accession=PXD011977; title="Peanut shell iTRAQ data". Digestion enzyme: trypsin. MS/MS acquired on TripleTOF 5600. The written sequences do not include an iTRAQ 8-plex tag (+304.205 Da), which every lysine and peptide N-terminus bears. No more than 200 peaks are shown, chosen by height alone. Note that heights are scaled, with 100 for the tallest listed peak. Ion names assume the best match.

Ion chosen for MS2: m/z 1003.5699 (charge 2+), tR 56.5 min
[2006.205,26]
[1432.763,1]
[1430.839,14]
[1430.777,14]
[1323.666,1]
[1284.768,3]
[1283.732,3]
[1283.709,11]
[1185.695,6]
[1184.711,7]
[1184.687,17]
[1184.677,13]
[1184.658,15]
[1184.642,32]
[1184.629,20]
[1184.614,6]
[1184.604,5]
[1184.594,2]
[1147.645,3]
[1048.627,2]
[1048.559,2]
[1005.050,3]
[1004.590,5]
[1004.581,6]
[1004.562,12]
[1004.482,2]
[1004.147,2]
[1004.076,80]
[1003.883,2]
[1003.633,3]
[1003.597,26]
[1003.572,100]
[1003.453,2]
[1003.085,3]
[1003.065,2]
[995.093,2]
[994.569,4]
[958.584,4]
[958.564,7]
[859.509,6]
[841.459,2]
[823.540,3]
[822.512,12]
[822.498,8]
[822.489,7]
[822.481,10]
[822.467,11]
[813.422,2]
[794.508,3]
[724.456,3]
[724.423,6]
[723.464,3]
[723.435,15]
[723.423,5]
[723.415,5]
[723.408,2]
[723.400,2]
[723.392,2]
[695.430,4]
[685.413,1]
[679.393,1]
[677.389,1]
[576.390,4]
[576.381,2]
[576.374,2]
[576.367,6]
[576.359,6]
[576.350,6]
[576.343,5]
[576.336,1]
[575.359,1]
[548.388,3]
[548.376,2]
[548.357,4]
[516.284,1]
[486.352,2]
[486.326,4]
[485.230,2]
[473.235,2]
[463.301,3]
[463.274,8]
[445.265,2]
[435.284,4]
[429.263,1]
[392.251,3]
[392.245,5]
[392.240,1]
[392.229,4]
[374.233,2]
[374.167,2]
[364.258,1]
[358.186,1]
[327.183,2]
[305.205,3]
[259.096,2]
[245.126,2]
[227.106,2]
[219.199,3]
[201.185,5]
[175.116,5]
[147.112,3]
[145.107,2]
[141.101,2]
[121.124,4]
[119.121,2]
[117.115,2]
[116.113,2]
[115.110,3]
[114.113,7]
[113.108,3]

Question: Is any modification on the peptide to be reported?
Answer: The answer is no.

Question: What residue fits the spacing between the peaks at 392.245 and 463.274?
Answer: For a gap of 71.029, the match is alanine (A), with residue mass 71.037.

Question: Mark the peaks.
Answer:
mz,ion
175.116,y1
859.509,y7
958.564,y8
1184.658,y10
1283.732,y11
1430.777,y12
392.245,b1
463.274,b2
576.367,b3
723.435,b4
822.498,b5
1147.645,b8
445.265,b2-H2O
435.284,a2
548.376,a3
695.430,a4
794.508,a5
994.569,precursor-H2O²⁺
1003.572,precursor²⁺
374.167,internal PFE
473.235,internal FVPE
113.108,reporter
114.113,reporter
115.110,reporter
116.113,reporter
117.115,reporter
119.121,reporter

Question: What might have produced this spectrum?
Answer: SALFVPEVPFEVLVR
ID confidence: 0.99

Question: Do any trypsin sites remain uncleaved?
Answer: No, none.

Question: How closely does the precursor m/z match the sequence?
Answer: From the calculated m/z, 1003.5850, an error of -15.1 ppm follows.